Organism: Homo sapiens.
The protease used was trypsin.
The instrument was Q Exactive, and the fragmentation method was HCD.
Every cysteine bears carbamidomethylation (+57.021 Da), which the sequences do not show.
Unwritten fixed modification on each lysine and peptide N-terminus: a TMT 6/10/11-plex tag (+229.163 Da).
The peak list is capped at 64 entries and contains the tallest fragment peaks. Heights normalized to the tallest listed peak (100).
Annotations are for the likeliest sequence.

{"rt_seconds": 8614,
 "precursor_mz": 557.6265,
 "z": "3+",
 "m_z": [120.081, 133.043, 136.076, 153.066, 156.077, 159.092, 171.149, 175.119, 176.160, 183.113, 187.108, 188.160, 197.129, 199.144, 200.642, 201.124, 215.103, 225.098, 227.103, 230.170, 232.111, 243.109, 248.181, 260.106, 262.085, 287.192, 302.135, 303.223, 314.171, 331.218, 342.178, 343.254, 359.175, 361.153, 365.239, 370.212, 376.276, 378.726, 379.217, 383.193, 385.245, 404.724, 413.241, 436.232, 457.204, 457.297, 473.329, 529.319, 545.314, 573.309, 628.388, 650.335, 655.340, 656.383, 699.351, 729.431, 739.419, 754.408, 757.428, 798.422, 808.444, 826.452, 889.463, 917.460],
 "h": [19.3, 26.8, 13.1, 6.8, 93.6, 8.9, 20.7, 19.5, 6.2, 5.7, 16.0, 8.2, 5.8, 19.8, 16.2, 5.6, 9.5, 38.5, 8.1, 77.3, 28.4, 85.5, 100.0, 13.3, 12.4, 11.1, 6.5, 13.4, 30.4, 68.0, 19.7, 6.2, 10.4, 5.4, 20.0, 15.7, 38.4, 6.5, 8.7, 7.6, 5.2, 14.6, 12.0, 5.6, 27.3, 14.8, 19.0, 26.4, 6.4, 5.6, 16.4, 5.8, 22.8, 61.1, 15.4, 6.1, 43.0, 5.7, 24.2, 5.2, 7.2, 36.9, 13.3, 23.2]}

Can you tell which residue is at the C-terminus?
H (histidine).

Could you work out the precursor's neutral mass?
Subtract 1.00728 from the m/z and multiply the result by 3: 1669.858 Da.

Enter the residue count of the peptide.
It has 13 residues.

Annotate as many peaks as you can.
  156.08 y(1) +H
  243.11 y(2) +S
  342.18 y(3) +V
  457.20 y(4) +D
  655.34 y(6) +VV
  754.41 y(7) +V
  331.22 b(1) +T
  656.38 b(4) +PEV
  757.43 b(5) +T
  917.46 b(6) +C
  225.10 y(2)-H2O
  739.42 b(5)-H2O
  303.22 a(1)
  529.32 a(3)
  628.39 a(4)
  729.43 a(5)
  889.46 a(6)
  171.15 VV-CO internal
  183.11 VT-H2O internal
  187.11 VS internal
  199.14 VV internal
  201.12 VT internal
  215.10 VD internal
  227.10 PE internal
  232.11 CV-CO internal
  260.11 CV internal
  262.09 TC internal
  302.14 DVS internal
  314.17 VVD internal
  359.18 CVV internal
  361.15 VTC internal
  413.24 VVVD internal
  133.04 immonium C(cam)
  230.17 tag ion

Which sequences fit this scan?
1. TPEVTCVVVDVSH (0.99)

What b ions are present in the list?
b1, b4, b5 and b6.

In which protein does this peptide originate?
Immunoglobulin gamma-1 heavy chain (P0DOX5), residues 258 to 270; the same sequence is also encoded elsewhere (other genes: 3).

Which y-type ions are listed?
y1, y2, y3, y4, y6 and y7.